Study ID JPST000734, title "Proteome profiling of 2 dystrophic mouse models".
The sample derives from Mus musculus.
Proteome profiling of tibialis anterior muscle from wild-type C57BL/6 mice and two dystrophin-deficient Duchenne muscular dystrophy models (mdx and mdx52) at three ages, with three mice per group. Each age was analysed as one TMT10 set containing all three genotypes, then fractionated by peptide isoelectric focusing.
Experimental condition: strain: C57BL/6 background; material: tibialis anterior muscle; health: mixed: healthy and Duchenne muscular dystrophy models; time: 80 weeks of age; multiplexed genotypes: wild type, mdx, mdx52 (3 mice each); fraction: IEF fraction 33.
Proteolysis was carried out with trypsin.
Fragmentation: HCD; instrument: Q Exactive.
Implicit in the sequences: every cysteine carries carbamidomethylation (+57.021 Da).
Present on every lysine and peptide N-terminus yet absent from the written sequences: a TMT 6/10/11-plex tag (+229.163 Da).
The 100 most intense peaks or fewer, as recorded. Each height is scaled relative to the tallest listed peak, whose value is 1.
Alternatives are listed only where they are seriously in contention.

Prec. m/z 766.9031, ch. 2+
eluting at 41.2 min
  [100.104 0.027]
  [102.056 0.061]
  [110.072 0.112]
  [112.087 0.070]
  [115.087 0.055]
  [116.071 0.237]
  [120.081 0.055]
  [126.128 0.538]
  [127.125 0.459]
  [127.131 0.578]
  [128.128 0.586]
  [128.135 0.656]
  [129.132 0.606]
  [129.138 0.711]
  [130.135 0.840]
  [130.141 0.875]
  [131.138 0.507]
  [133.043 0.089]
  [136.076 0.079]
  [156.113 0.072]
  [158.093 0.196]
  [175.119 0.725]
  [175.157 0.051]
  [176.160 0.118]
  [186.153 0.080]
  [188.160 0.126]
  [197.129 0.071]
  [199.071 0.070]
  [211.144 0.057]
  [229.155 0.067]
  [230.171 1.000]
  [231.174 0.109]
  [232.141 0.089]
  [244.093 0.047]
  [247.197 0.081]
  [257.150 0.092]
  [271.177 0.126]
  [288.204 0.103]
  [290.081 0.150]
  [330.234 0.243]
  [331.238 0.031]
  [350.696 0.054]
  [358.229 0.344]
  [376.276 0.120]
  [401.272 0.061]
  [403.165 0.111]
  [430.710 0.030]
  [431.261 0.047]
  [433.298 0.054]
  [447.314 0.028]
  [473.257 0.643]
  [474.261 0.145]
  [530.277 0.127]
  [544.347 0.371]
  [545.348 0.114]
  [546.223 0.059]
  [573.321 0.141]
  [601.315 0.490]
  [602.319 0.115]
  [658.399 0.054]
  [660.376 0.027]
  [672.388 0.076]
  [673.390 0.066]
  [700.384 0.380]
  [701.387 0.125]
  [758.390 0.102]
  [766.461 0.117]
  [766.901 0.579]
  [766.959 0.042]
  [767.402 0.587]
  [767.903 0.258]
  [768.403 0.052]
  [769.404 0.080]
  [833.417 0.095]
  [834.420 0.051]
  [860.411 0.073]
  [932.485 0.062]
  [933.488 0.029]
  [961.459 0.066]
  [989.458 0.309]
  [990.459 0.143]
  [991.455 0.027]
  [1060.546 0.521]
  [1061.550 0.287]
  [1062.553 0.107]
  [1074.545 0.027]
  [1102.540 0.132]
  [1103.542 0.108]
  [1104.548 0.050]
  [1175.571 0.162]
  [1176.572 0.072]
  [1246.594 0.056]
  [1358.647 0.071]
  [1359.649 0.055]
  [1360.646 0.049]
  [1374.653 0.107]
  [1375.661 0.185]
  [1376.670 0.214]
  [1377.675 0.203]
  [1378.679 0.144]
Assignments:
  175.119 y1 +R
  288.204 y2 +I
  431.261 y3 +E[Methyl]
  544.347 y4 +L
  833.417 y6 +CE
  932.485 y7 +V
  1060.546 y9 +GA
  1175.571 y10 +D
  358.229 b1 +Q
  473.257 b2 +D
  530.277 b3 +G
  601.315 b4 +A
  700.384 b5 +V
  860.411 b6 +C
  989.458 b7 +E
  1102.540 b8 +L
  158.093 y1-NH3
  271.177 y2-NH3
  330.234 a1
  573.321 a4
  672.388 a5
  961.459 a7
  1074.545 a8
  758.390 prec-NH3(2+)
  766.901 prec(2+)
  229.155 internal LE[Methyl]-CO
  244.093 internal DGA
  257.150 internal LE[Methyl]
  290.081 internal CE
  403.165 internal CEL
  546.223 internal CELE[Methyl]
  102.056 imm E
  112.087 imm R-NH3
  133.043 imm C(cam)
  230.171 whole tag
  126.128 tag reporter
  127.125 tag reporter
  127.131 tag reporter
  128.128 tag reporter
  128.135 tag reporter
  129.132 tag reporter
  129.138 tag reporter
  130.135 tag reporter
  130.141 tag reporter
  131.138 tag reporter
  231.174 whole tag M+1
  331.238 a1 M+1
  474.261 b2 M+1
  545.348 y4 M+1
  602.319 b4 M+1
  673.390 a5 M+1
  701.387 b5 M+1
  767.402 prec(2+) M+1
  767.903 prec(2+) M+2
  768.403 prec(2+) M+3
  834.420 y6 M+1
  933.488 y7 M+1
  990.459 b7 M+1
  991.455 b7 M+2
  1061.550 y9 M+1
  1062.553 y9 M+2
  1103.542 b8 M+1
  1104.548 b8 M+2
  1176.572 y10 M+1
Rank 1: QDGAVCELE[Methyl]IR [90%]
Modified residues: methylation on E9; Formula: C61[13C]4H110N17[15N]O22S; Backbone bonds with an ion: 10 of 10; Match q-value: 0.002; From protein: Obscurin (Obscn, A2AAJ9); Neutral mass: 1531.792 Da; Stretches of unproven order: none